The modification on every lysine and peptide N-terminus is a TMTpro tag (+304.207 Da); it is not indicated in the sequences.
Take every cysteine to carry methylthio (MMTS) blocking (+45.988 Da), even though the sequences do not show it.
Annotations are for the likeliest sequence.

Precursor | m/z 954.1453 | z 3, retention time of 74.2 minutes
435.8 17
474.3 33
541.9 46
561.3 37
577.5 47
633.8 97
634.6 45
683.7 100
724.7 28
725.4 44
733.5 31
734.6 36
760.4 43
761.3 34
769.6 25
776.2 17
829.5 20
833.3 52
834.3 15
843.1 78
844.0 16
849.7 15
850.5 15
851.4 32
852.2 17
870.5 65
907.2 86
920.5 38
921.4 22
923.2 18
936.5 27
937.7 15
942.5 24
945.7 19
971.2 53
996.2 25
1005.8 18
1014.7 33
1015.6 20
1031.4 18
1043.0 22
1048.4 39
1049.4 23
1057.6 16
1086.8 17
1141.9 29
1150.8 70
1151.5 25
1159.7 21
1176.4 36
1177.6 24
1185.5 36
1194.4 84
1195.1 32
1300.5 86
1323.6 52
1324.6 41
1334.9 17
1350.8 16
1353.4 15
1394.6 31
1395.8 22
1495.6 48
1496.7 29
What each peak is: {"474.3": "y4", "561.3": "y5 +S", "776.2": "y7 +SQ", "833.3": "y8 +G", "920.5": "y9 +S", "1048.4": "y10 +Q", "1176.4": "y11 +Q", "1323.6": "y12 +F", "1394.6": "y13 +A", "1495.6": "y14 +T", "996.2": "y19^2+", "870.5": "b5", "435.8": "b5^2+", "541.9": "b7^2+ +PD", "577.5": "b8^2+ +A", "633.8": "b9^2+ +L", "769.6": "b12^2+ +VTA", "843.1": "b13^2+ +F", "907.2": "b14^2+ +Q", "971.2": "b15^2+ +Q", "1014.7": "b16^2+ +S", "1043.0": "b17^2+ +G", "1086.8": "b18^2+ +S", "1150.8": "b19^2+ +Q", "1194.4": "b20^2+ +S", "1300.5": "b22^2+ +PD", "1031.4": "y10-NH3", "834.3": "y8 isotope", "921.4": "y9 isotope", "1049.4": "y10 isotope", "1177.6": "y11 isotope", "1324.6": "y12 isotope", "1496.7": "y14 isotope"}
Sequence: SPLMHPDALVTAFQQSGSQSPDSR
Confidence: near certain
Modifications: only the fixed ones
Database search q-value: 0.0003
Organism: Homo sapiens
Observed mass: 2859.414 Da
Order not fixed by the main ion series: S1-H5, P6-D7, P21-D22, S23-R24

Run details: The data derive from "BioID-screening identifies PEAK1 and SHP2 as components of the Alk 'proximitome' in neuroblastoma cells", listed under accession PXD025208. Sample source (organism): Homo sapiens. Conditions of this sample: strain: neuroblastoma cell line expressing inducible ALK-BirA*; material: cells; extract: streptavidin pull-down of biotinylated proteins. Protease used: trypsin. Run on Orbitrap Fusion Lumos, fragmented with CID. Fragment m/z values are accurate only to about 0.5.